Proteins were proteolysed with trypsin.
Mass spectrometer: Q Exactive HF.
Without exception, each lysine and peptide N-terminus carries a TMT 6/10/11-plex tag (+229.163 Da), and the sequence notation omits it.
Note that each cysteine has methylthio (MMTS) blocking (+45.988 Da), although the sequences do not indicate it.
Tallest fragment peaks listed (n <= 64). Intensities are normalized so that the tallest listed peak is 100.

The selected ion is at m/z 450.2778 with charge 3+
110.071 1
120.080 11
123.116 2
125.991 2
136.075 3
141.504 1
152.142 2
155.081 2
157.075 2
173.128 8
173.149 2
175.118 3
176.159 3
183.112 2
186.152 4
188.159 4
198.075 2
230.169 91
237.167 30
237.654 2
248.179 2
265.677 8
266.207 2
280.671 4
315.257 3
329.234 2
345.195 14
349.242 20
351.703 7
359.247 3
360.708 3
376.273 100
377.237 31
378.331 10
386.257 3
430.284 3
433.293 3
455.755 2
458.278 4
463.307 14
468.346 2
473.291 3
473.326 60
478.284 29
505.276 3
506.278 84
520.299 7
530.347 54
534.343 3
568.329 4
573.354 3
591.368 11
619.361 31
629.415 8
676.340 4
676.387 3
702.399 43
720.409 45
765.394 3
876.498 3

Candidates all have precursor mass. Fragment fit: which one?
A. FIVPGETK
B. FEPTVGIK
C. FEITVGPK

(C)
b and y ions with a match: 2 for A, 3 for B and 11 for C.

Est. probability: 99%
Assignments: 376.273 y(1) | 473.326 y(2) | 237.167 y(2)^2+ | 530.347 y(3) | 265.677 y(3)^2+ | 629.415 y(4) | 377.237 b(1) | 506.278 b(2) | 619.361 b(3) | 720.409 b(4) | 876.498 b(6) | 359.247 y(1)-NH3 | 702.399 b(4)-H2O | 349.242 a(1) | 478.284 a(2) | 591.368 a(3) | 155.081 int(GP) | 120.080 Imm-F | 230.169 cleaved tag